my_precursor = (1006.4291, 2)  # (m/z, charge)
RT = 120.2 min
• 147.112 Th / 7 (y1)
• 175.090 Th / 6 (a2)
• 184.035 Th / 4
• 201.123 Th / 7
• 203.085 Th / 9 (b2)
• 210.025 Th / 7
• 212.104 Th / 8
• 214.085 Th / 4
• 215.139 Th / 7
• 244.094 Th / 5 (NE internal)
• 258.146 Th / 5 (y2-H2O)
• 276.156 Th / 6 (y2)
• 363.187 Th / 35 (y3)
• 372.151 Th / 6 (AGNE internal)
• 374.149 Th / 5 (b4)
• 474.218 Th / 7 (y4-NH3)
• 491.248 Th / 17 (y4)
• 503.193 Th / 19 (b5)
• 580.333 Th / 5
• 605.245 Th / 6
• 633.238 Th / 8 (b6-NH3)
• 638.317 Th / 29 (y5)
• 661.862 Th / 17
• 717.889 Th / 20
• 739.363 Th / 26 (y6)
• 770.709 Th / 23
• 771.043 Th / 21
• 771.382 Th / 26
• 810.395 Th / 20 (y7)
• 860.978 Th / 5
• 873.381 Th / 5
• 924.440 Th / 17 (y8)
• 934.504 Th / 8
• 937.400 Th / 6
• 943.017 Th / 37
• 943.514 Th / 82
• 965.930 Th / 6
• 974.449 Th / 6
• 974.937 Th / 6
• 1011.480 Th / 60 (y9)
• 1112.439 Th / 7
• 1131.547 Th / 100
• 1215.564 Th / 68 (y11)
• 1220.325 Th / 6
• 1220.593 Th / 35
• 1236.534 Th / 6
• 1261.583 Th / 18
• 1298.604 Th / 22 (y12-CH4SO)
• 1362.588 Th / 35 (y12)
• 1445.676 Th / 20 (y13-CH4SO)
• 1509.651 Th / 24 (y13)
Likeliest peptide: MAGNEFM(+15.99)GFSNATFQSEK
Match probability: 0.99
PTMs: oxidation on M7
Elemental formula: C86H126N22O30S2
Calculated monoisotopic mass: 2010.8452 Da
Precursor mass error: -0.8 ppm
Cleavages seen: 14 of 17
Protein's organism: Mus musculus

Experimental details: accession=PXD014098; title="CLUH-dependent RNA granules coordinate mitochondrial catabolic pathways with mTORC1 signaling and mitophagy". Sample from Mus musculus. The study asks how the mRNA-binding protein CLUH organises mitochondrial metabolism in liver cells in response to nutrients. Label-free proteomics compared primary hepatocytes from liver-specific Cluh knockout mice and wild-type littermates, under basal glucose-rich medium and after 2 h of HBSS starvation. Proteins extracted in 4% SDS, acetone precipitated, reduced/alkylated, LysC/trypsin digested, SDB-RPS StageTip desalted; Easy nLC 1000 with 50 cm C18 column, 240 min gradient, Q Exactive Plus DDA top10 HCD; MaxQuant LFQ. Recorded for this sample: material: primary hepatocytes; genotype: liver-specific Cluh knockout. The proteins were cleaved with trypsin. Spectra were acquired by HCD fragmentation.